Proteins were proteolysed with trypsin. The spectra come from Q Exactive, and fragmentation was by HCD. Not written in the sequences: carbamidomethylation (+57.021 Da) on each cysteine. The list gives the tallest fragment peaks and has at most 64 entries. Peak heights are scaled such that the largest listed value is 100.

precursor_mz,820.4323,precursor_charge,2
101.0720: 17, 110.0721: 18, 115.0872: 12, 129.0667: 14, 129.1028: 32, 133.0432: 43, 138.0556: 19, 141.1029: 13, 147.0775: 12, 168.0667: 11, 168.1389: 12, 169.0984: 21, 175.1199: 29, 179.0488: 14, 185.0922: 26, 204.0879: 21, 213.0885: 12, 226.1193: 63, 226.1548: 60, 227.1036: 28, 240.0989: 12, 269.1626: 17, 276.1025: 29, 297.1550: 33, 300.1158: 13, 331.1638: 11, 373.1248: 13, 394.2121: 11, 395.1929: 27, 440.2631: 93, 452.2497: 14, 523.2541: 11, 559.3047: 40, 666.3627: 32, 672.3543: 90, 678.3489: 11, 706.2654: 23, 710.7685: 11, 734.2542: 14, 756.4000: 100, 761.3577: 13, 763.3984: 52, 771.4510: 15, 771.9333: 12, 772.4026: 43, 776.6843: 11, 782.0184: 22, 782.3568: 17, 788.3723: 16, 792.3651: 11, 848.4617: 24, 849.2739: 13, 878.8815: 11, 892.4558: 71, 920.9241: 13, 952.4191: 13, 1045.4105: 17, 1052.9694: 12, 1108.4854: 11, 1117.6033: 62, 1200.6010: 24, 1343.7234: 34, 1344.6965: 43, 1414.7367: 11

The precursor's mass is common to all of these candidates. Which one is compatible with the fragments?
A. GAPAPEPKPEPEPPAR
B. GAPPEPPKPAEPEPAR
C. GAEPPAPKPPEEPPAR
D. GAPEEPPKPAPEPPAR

A, namely GAPAPEPKPEPEPPAR.

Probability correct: 0.99
Matched peaks:
175.1199 y1
440.2631 y4
666.3627 y6
892.4558 y8
1117.6033 y10
559.3047 y10^2
672.3543 y12^2
1414.7367 y13
756.4000 y14^2
129.0667 b2
226.1193 b3
297.1550 b4
394.2121 b5
523.2541 b6
1200.6010 b12
101.0720 a2
269.1626 a4
141.1029 AP-CO internal
169.0984 AP internal
226.1548 PK internal
227.1036 PE internal
395.1929 PAPE internal
452.2497 PEPK internal
678.3489 PEPKPE internal